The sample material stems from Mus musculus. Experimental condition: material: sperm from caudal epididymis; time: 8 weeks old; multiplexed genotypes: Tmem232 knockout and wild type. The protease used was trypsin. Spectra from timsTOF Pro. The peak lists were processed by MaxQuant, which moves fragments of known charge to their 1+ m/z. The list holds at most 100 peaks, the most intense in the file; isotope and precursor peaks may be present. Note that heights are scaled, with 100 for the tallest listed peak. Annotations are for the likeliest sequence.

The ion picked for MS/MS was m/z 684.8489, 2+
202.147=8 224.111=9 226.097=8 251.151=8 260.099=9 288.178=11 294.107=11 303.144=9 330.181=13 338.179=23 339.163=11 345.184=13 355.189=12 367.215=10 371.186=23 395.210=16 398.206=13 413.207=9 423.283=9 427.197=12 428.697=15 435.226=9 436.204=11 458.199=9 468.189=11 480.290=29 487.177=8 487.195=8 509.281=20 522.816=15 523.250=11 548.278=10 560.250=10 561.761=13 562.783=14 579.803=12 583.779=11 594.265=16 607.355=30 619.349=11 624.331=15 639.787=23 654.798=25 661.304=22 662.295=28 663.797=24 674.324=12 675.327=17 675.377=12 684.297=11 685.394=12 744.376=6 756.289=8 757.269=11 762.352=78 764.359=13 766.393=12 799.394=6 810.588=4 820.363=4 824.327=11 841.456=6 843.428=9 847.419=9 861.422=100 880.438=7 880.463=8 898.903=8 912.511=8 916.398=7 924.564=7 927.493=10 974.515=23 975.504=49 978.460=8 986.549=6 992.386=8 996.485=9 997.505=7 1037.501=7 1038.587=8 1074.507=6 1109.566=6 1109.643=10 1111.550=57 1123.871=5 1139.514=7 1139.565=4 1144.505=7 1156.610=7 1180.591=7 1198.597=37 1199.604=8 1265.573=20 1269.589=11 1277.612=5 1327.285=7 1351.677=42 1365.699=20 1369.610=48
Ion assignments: 458.199 y4-NH3, 487.195 internal WQDG, 607.355 b6, 661.304 y5, 762.352 y6, 861.422 y7, 974.515 y8, 1111.550 y9, 1180.591 y10-H2O, 1198.597 y10, 1199.604 y10 iso1
Putative IDs:
#1 AVSHLVTWQDGR	0.99
PTMs: none
Elemental formula: C60H93N19O18
Precursor mass error: -8.3 ppm
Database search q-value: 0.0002
Protein's organism: Mus musculus
Measured neutral mass: 1367.683 Da